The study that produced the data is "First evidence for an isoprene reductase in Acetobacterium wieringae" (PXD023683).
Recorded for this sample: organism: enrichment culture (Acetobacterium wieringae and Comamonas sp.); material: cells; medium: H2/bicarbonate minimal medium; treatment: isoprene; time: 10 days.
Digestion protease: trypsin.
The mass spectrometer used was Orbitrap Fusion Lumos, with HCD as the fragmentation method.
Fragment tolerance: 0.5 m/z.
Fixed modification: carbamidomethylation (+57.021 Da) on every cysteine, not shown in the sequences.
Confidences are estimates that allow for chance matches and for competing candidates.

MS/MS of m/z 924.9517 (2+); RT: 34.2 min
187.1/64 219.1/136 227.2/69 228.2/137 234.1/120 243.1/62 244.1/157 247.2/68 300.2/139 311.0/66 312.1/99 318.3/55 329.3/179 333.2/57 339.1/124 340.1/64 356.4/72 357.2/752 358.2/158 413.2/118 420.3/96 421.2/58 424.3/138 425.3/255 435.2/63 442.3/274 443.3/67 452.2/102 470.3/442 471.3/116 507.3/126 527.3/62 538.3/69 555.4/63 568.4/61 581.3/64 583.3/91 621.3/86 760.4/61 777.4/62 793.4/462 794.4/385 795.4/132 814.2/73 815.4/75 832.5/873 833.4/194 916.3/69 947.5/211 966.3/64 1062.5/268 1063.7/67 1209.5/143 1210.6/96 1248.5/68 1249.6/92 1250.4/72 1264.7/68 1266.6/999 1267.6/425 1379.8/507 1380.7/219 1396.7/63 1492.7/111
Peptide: LGGEIIGFDDPNNSSVSK - 0.99
Calculated monoisotopic mass: 1847.8901 Da | Mass error: -0.7 ppm | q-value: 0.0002 | Measured neutral mass: 1847.889 Da
Peak annotations: y12 (1266.6) | y8 (832.5) | b4 (357.2) | y13 (1379.8) | b5 (470.3) | y12 M+1 (1267.6) | a5 (442.3) | y10 (1062.5) | y13 M+1 (1380.7) | y9 (947.5) | y8 M+1 (833.4) | a4 (329.3) | b4 M+1 (358.2) | y11 (1209.5) | b3 (228.2) | y5 (507.3) | b4-H2O (339.1) | y2 (234.1) | b5 M+1 (471.3) | y14 (1492.7) | b5-H2O (452.2) | y4 (420.3) | y12-NH3 (1249.6) | b6 (583.3) | y6 (621.3) | y8-NH3 (815.4) | y12-NH3 M+1 (1250.4) | y12-H2O (1248.5) | y10 M+1 (1063.7) | a6 (555.4) | y3 (333.2)